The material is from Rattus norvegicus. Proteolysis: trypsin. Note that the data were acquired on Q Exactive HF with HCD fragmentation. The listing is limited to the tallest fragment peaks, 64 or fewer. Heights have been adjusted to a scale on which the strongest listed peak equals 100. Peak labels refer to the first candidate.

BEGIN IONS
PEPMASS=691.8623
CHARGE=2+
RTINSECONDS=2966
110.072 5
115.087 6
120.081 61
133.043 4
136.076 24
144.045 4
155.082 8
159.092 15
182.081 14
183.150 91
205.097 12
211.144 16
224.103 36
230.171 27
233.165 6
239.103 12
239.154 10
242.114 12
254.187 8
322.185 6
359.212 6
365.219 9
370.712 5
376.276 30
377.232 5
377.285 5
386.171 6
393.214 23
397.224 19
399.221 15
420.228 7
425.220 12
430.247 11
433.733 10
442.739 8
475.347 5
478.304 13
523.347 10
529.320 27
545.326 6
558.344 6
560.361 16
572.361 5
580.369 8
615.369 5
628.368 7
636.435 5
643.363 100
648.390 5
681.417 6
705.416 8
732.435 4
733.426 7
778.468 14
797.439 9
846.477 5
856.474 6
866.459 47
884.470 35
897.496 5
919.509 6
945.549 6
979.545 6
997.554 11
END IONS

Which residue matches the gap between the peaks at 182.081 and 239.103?
Measured gap 57.022 versus residue mass 57.021: a match to glycine (G).

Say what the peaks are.
y1+ at 182.081; y2+ at 239.103; y3+ at 386.171; b1+ at 359.212; b2+ at 430.247; b3+ at 529.320; b4+ at 643.363; b6+ at 797.439; b7+ at 884.470; b8+ at 997.554; b7-H2O+ at 866.459; b8-H2O+ at 979.545; a4+ at 615.369; a7+ at 856.474; internal PGS-H2O at 224.103; internal PGS at 242.114; imm F at 120.081; imm Y at 136.076; tag ion at 230.171

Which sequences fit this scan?
(tmt)-EAVNPGSLFGY (99%)

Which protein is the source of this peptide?
Integrin alpha 3 variant B (Itga3, I4DUB5), residues 44 to 54.

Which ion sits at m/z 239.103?
m/z 239.103, ion y2+, the last 2 residues (GY), charge 1+.

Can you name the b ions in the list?
b1, b2, b3, b4, b6, b7 and b8.

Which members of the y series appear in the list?
y1, y2 and y3.